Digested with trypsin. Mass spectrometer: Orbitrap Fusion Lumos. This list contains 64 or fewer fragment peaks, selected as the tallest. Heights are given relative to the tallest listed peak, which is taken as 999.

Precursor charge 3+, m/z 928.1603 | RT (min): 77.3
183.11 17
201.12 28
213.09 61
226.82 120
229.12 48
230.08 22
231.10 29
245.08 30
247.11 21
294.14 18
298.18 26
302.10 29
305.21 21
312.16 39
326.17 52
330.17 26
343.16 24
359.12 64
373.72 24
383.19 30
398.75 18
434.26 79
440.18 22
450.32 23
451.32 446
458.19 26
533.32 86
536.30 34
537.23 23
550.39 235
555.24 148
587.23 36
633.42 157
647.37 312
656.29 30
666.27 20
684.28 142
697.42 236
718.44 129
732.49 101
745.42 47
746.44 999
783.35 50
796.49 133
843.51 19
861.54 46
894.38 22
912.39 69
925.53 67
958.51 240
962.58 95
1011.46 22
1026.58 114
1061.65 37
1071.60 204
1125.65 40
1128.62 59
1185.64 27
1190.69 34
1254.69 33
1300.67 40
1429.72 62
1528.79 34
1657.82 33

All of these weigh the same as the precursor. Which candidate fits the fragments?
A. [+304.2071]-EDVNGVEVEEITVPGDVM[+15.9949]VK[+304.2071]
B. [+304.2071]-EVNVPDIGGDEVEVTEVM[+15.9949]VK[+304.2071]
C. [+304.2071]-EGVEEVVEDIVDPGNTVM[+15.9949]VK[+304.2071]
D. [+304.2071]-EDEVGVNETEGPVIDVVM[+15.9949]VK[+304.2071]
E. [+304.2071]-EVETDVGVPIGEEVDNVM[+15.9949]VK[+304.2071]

[+304.2071]-EVNVPDIGGDEVEVTEVM[+15.9949]VK[+304.2071], option B.

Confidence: 0.99
Matched peaks: internal VT-H2O at 183.11; internal VT at 201.12; internal PD at 213.09; internal DI at 229.12; internal GGD at 230.08; internal TE at 231.10; internal DE at 245.08; internal VM[+15.9949] at 247.11; internal GDE at 302.10; intact tag at 305.21; internal VPD at 312.16; internal PDI at 326.17; internal EVT at 330.17; internal DIGG at 343.16; internal GGDE at 359.12; internal PDIG at 383.19; y4^2 at 398.75; b1 at 434.26; y1 at 451.32; b2 at 533.32; y2 at 550.39; internal PDIGGD at 555.24; y3-CH4SO at 633.42; b3 at 647.37; y3 at 697.42; a4 at 718.44; y4-CH4SO at 732.49; b4 at 746.44; y4 at 796.49; y5-CH4SO at 861.54; y5 at 925.53; b6 at 958.51; y6-CH4SO at 962.58; y6 at 1026.58; y7-CH4SO at 1061.65; b7 at 1071.60; y7 at 1125.65; b8 at 1128.62; b9 at 1185.64; y8-CH4SO at 1190.69; y8 at 1254.69; b10 at 1300.67; b11 at 1429.72; b12 at 1528.79; b13 at 1657.82